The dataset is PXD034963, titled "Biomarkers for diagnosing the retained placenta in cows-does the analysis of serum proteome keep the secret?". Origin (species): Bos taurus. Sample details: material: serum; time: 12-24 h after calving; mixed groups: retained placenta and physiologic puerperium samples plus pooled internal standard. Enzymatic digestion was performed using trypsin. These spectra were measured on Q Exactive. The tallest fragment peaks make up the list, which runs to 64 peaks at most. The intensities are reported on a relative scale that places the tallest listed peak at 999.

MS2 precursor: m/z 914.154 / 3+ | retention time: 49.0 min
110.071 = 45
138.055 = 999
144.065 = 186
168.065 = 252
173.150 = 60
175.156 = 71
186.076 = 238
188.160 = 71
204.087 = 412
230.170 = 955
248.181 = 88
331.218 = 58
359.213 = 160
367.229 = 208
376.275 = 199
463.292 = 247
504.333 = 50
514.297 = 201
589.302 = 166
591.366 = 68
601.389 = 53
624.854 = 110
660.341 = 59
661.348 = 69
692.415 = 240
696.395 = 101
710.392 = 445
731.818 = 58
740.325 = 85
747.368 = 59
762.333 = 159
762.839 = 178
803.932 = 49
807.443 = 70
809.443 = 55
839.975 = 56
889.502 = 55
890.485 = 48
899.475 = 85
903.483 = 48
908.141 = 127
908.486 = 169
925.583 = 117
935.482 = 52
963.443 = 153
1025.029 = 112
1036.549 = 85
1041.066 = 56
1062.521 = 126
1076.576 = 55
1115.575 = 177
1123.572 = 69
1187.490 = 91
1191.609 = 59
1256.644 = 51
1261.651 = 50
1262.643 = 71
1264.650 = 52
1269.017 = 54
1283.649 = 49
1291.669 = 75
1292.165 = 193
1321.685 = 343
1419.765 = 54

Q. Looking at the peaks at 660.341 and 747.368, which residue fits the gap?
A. The step is 87.027; serine (S) has residue mass 87.032 and matches it.

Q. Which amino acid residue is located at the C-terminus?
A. K (lysine).

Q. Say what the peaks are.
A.
mz,ion
376.28,y1 +K(+229.16)
504.33,y2 +Q
591.37,y3 +S
692.42,y4 +T
807.44,y5 +D
935.48,y6 +Q
1036.55,y7 +T
1123.57,y8 +S
1321.69,y10 +PT
661.35,y10²⁺
839.98,y11²⁺ +K(+229.16)
889.50,y12²⁺ +V
1041.07,y15²⁺ +SSE
1076.58,y16²⁺ +A
1191.61,y18²⁺ +TE
359.21,b1 +(+229.16)-E
589.30,b3 +TE
660.34,b4 +A
747.37,b5 +S
963.44,b7 +SE
1062.52,b8 +V
1419.77,b9 +K(+229.16)
710.39,b9²⁺
809.44,b11²⁺ +PT
903.48,b13²⁺ +ST
1025.03,b15²⁺ +QD
331.22,a1
908.14,parent-H2O³⁺
908.49,parent-NH3³⁺
230.17,intact tag

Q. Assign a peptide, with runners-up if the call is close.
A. (+229.16)-ETEASSEVK(+229.16)PTSTQDTSQK(+229.16)
Estimated probability: 99%
Close rivals: none in contention

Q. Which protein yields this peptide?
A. Complement factor I (CFI, A0A3Q1MIF4), residues 47 to 65.

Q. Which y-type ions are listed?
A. y1, y2, y3, y4, y5, y6, y7, y8, y10, y11, y12, y15, y16 and y18.